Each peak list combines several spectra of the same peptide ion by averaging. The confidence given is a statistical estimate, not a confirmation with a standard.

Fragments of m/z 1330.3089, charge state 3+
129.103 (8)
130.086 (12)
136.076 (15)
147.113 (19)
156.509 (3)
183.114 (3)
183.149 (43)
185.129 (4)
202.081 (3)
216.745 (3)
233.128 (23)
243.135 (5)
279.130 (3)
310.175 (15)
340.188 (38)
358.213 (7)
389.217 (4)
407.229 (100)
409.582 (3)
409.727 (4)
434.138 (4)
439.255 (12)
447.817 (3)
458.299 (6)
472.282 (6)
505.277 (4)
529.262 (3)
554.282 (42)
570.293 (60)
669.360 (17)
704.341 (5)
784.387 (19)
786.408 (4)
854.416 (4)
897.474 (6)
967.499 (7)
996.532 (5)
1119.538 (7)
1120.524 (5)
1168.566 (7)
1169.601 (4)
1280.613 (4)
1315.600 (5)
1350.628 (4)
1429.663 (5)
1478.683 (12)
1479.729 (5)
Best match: IAPIFFNTMEDAGALPIEVDVSN[Deamidated]LN[Deamidated]M[Oxidation]GDVIDVYPYK - uncertain; alternatively IAPIFFN[Deamidated]TMEDAGALPIEVDVSN[Deamidated]LNM[Oxidation]GDVIDVYPYK - outside chance
The doubt is over which residue is modified.
Assigned peaks under the best match: [(147.11, "y1"), (310.18, "y2"), (407.23, "y3"), (570.29, "y4"), (669.36, "y5"), (784.39, "y6"), (897.47, "y7"), (996.53, "y8"), (1168.57, "y10"), (1315.60, "y11"), (185.13, "b2"), (1350.63, "b12"), (1478.68, "b14"), (129.10, "y1-H2O"), (130.09, "y1-NH3"), (389.22, "y3-H2O"), (1479.73, "y13-CH4SO"), (786.41, "b7-NH3"), (243.14, "IE internal"), (340.19, "PIE internal"), (358.21, "PIF internal"), (439.26, "PIEV internal"), (505.28, "PIFF internal"), (554.28, "PIEVD internal"), (136.08, "immonium Y")]

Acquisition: The origin of the sample is Escherichia coli. Precursor fragmentation: HCD.